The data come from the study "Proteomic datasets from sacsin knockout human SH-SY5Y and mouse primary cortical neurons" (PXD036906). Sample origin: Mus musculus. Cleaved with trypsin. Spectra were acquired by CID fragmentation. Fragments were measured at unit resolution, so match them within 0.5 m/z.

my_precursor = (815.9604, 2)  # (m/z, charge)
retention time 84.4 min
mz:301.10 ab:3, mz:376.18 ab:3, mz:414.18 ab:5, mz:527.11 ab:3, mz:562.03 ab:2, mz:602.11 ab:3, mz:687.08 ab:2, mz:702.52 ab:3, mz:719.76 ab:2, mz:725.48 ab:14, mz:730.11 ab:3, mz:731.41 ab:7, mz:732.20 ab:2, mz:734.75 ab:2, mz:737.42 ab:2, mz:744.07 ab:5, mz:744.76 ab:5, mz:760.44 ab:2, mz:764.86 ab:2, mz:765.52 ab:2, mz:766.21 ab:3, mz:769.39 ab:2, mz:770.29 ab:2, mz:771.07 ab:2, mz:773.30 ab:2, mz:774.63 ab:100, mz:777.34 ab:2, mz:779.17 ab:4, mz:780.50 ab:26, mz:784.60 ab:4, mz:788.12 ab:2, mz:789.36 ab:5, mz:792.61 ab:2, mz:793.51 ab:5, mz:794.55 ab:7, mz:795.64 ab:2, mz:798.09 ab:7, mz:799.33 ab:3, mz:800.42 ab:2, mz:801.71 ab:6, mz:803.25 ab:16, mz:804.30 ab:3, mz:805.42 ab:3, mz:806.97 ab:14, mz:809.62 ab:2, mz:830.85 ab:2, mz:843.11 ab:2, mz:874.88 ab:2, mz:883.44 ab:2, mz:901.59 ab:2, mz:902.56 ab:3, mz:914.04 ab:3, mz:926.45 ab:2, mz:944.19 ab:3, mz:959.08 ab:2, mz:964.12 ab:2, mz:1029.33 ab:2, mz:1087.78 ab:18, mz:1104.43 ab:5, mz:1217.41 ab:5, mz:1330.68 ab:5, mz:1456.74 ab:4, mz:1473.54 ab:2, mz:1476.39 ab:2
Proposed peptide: (+229.16)-AILC(+57.02)TIQNLAER
Confidence: near certain, 99%
Modifications: a TMT 6/10/11-plex tag on the N-terminus and carbamidomethylation on C4
Formula: C67[13C]4H124N19[15N]O21S
Error: -0.8 ppm
Intensity explained: 14%
Bond coverage: 6 of 11
Fragment assignments: 806.97 -> parent-18^2, 1104.43 -> y9, 1330.68 -> y11, 1217.41 -> y10, 414.18 -> b2, 1456.74 -> b11, 602.11 -> y5, 301.10 -> b1, 527.11 -> b3, 901.59 -> b6, 1029.33 -> b7, 883.44 -> b6-18